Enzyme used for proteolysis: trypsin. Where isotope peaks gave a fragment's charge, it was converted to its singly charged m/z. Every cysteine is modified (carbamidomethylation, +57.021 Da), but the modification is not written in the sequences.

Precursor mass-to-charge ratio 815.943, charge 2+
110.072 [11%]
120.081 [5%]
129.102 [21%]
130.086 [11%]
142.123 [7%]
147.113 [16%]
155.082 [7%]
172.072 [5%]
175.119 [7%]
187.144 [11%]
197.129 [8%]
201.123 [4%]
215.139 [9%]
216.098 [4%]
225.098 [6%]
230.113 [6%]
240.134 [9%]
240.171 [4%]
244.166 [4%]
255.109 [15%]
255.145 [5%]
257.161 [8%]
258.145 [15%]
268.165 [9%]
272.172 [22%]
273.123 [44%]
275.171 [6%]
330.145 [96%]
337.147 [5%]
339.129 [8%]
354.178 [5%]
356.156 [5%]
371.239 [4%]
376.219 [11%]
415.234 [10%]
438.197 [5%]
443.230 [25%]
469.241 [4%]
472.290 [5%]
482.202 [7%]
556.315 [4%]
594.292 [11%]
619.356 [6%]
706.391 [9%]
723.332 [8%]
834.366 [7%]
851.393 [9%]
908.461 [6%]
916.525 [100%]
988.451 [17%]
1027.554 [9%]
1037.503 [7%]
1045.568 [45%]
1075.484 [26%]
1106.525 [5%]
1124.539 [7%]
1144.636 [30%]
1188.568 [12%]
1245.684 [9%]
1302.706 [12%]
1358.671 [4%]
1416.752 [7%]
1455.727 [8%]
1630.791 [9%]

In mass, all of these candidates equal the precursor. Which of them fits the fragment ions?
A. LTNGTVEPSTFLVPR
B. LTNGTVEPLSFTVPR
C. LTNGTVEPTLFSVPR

Answer: B

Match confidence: high
Peaks accounted for:
mz,ion
916.525,y8
1045.568,y9
1144.636,y10
272.172,y2
258.145,internal GTV
1302.706,y12
187.144,a2
706.391,y6
1245.684,y11
240.134,internal GTV-H2O
215.139,b2
1027.554,y9-H2O
197.129,b2-H2O
1416.752,y13
175.119,y1
619.356,y5
472.290,y4
120.081,imm. F
255.145,y2-NH3
371.239,y3
469.241,b5-H2O